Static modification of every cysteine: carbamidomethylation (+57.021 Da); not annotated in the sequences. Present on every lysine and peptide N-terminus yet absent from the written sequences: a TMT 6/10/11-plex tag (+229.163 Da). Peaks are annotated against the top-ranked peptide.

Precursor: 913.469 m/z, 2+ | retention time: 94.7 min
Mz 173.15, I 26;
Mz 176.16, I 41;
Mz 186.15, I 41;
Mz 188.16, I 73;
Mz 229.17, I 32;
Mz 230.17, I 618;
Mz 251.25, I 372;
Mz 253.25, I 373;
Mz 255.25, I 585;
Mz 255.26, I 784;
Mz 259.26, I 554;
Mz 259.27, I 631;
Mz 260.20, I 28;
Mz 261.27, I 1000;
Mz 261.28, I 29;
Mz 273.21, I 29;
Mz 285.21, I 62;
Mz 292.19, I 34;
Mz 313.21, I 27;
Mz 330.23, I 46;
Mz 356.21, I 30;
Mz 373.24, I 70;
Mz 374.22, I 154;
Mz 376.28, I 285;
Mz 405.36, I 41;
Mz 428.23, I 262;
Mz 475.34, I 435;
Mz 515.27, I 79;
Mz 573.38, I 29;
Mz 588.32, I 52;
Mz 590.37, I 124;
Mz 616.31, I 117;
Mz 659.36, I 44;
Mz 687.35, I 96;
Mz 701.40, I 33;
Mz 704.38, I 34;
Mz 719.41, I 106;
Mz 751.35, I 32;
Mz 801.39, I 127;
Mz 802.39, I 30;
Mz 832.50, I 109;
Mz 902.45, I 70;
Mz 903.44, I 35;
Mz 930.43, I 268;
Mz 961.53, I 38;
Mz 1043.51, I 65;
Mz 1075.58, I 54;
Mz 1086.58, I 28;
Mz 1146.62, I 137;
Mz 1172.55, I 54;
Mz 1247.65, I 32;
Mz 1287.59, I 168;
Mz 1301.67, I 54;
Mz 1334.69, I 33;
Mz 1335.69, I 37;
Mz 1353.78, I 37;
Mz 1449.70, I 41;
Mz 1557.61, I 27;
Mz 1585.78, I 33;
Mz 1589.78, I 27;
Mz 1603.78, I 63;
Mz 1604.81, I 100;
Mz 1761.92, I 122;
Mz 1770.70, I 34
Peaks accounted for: y1 +K at 376.28 | y2 +V at 475.34 | y3 +D at 590.37 | y4 +E at 719.41 | y5 +I at 832.50 | y6 +E at 961.53 | y7 +N at 1075.58 | y8 +A at 1146.62 | y10 +ST at 1334.69 | b5 at 751.35 | y4-H2O at 701.40 | b2-CH4SO at 428.23 | b3-CH4SO at 515.27 | b4-CH4SO at 616.31 | b5-CH4SO at 687.35 | b6-CH4SO at 801.39 | b7-CH4SO at 930.43 | b8-CH4SO at 1043.51 | b10-CH4SO at 1287.59 | whole tag at 230.17 | y10+i at 1335.69
Best hit: M(+15.99)DSTANEIEDVK
Match probability: 99%
Mods: oxidation on M1 | Formula: C70[13C]8H130N16[15N]2O29S | Intensity explained: 35% | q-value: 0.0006 | Neutral mass: 1824.923 Da | Residues the ladder does not order: M1-D2, S3-T4

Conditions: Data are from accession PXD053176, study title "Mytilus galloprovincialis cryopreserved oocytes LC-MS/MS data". Organism: Mytilus galloprovincialis. Recorded for this sample: material: oocytes; multiplexed conditions: seawater control, DMSO 1.5 M, ethylene glycol 1.5 M, each cryoprotectant with flash freezing or monitored slow freezing; fraction: 2. The proteins were cleaved with trypsin. Instrument used: LTQ Orbitrap Elite.